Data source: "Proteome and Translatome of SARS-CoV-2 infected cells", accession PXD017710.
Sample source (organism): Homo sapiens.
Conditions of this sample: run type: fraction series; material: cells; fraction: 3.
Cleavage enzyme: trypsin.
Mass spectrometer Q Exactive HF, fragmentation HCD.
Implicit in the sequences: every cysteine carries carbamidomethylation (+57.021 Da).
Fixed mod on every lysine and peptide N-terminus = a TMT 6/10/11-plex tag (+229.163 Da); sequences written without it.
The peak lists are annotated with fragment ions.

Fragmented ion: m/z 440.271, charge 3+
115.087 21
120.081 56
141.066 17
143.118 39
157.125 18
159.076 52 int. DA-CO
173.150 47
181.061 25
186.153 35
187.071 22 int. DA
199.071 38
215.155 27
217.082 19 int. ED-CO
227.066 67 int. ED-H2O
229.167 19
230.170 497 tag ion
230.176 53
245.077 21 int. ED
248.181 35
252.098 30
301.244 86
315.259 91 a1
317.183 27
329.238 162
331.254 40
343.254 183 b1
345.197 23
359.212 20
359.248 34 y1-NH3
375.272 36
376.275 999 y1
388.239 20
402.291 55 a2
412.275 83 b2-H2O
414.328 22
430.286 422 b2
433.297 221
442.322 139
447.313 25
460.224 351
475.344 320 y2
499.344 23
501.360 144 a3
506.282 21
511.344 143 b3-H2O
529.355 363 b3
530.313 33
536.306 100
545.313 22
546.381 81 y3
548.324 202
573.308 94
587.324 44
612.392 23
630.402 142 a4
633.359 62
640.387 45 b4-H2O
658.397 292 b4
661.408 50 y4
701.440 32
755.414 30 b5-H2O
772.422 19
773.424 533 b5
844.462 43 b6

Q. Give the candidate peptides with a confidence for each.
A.
  LSVEDAVK, 0.99

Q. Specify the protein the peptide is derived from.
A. Epiplakin (EPPK1, P58107), residues 1298 to 1305.